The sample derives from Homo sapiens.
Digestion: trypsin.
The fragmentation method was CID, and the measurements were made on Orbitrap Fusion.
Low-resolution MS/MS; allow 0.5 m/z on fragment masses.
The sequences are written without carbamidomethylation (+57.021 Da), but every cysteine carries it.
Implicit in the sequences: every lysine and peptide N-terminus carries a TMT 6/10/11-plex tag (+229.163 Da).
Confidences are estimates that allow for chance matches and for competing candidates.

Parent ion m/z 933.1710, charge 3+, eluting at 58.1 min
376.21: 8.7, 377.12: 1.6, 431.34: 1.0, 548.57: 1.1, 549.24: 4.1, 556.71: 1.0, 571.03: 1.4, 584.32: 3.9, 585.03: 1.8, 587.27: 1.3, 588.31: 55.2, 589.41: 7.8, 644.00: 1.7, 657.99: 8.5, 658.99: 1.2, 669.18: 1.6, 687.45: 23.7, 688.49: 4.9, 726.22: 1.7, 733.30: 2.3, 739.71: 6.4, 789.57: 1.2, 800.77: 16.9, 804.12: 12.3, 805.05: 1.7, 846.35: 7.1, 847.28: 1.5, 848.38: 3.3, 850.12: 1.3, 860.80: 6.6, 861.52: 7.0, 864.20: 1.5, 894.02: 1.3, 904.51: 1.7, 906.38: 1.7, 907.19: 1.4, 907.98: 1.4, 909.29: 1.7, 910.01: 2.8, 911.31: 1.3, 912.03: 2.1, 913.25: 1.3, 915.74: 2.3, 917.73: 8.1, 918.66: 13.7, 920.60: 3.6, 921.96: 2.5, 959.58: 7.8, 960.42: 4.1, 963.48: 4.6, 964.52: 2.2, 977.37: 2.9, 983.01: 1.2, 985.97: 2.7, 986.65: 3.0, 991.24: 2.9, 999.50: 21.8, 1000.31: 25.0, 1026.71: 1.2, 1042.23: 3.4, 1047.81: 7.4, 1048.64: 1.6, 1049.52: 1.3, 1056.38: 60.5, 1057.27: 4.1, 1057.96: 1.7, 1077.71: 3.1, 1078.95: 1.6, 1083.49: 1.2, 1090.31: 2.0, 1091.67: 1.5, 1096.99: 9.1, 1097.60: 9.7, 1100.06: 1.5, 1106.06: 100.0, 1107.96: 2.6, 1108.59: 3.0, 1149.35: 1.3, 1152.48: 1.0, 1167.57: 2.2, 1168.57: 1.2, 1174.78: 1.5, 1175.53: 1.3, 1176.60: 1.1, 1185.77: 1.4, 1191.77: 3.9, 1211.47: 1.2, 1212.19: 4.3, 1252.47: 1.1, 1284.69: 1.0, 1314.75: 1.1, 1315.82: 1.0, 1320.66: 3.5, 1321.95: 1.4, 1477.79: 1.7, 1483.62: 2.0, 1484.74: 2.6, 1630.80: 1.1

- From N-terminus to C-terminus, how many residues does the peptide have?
  The peptide has 19 residues.

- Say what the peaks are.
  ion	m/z
y1	376.21
y1 isotope	377.12
b8^2	584.32
y3	588.31
y3 isotope	589.41
b9^2	657.99
y4	687.45
y4 isotope	688.49
b4	733.30
b10^2	739.71
y5	800.77
b11^2	804.12
b5	846.35
b5 isotope	847.28
b12^2	860.80
b13^2	917.73
b6	959.58
b6 isotope	960.42
y6	963.48
y6 isotope	964.52
b14^2	999.50
b15^2	1056.38
y7	1077.71
b16-18^2 or b16-17^2	1096.99
b16^2	1106.06
b8	1167.57
b8 isotope	1168.57
y8	1191.77
y9	1320.66

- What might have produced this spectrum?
  NEFLLLHAFYENNYIVPDK [near certain, 99%]